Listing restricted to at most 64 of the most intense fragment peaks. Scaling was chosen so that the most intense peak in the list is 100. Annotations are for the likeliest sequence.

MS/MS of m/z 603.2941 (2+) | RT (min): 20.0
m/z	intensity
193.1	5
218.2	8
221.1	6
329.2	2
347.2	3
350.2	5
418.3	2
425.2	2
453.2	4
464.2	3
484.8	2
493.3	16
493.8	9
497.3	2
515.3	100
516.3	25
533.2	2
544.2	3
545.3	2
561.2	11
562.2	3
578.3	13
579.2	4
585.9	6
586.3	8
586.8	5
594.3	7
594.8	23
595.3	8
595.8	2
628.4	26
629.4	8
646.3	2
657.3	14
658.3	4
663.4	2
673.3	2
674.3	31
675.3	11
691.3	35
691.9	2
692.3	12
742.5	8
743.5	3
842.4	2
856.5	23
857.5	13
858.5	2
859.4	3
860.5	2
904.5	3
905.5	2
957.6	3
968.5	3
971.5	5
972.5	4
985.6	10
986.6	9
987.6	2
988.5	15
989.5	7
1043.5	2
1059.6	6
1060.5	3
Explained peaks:
a2 193.1
y2 218.2
b2 221.1
y3 347.2
b3 350.2
y4 418.3
b4 464.2
y9++ 493.3
y5-H2O 497.3
y5 515.3
y5 iso1 516.3
b5-NH3 561.2
b5-NH3 iso1 562.2
b5 578.3
b5 iso1 579.2
prec-H2O++ 594.3
y6 628.4
y6 iso1 629.4
b6-H2O 673.3
b6-NH3 674.3
b6-NH3 iso1 675.3
b6 691.3
y7 742.5
y7 iso1 743.5
b8-NH3 842.4
y8 856.5
y8 iso1 857.5
b8 859.4
b8 iso1 860.5
y9-NH3 968.5
b9-NH3 971.5
b9-NH3 iso1 972.5
y9 985.6
b9 988.5
b9 iso1 989.5
b10 1059.6
b10 iso1 1060.5
Rank 1: GYENNLPAEAK (prob. 99%)
Calculated monoisotopic mass: 1204.5724 Da; Precursor mass error: +1.0 ppm; Cleavages seen: 9 of 10; Protein match: Extracellular solute-binding protein, family 5 (Blon_2419, B7GP78); Protein positions: 379-389; Taxon: Bifidobacterium longum; Stretches of unproven order: G1-Y2

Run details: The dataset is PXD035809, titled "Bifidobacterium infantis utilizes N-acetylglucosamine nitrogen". The study covers Bifidobacterium longum subsp. infantis and Bifidobacterium longum subsp. infantis ATCC 15697 = JCM 1222 = DSM 20088. The study tests whether Bifidobacterium longum subsp. infantis can use the nitrogen in N-acetylglucosamine (NAG), an amino sugar residue of human milk oligosaccharides, as a nitrogen source. The type strain was grown in modified MRS with complex nitrogen, L-cysteine only, or L-cysteine plus NAG, in triplicate. Some cultures carried 15N-labeled NAG or 15N-labeled L-cysteine so that incorporation into the proteome could be tracked and compared. Recorded for this sample: strain: ATCC 15697 (UMA 272); material: cells; medium: modified MRS with L-cysteine 0.03% only; time: mid-exponential phase. Digest: trypsin. Spectrometer: Orbitrap Fusion. Fragment m/z values are accurate only to about 0.5.